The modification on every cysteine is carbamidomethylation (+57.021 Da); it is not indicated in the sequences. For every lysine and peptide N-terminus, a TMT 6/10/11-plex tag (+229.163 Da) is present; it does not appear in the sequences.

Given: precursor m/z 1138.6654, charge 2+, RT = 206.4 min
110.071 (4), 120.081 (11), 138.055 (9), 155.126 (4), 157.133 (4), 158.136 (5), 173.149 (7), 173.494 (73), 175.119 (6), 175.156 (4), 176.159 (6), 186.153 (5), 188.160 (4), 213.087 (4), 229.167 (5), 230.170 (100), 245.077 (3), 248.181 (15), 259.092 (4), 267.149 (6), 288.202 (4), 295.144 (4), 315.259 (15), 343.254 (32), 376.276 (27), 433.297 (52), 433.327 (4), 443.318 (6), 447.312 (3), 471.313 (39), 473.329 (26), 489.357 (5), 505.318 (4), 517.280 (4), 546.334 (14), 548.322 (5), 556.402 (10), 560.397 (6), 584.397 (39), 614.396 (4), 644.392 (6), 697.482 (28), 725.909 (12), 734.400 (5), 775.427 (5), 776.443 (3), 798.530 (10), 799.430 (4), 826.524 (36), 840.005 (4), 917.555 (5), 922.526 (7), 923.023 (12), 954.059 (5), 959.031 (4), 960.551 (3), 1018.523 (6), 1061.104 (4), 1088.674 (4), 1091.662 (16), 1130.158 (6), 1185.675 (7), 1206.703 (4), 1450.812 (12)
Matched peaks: immonium F at 120.08, whole tag at 230.17, a(1) at 315.26, b(1) at 343.25, y(1) at 376.28, y(2) at 433.30, a(2) at 443.32, b(2) at 471.31, y(3) at 548.32, a(3) at 556.40, b(3) at 584.40, b(4) at 697.48, y(8)++ at 725.91, y(4) at 734.40, a(5) at 798.53, b(5) at 826.52, b(11)++ at 922.53, b(11)++ isotope at 923.02, y(12)-NH3++ at 959.03, PFDKWD internal at 1018.52, y(5) at 1091.66, precursor-NH3++ at 1130.16, b(8) at 1185.68, y(8) at 1450.81
Best match: LQLLEPFDKWDGK
How sure: 0.99
Theoretical neutral mass: 2275.3185 Da
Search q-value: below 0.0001

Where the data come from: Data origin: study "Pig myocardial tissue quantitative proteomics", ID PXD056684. The sample is from Sus scrofa domesticus. Proteolytic enzyme: trypsin. MS2 spectra: HCD, acquired on Orbitrap Fusion.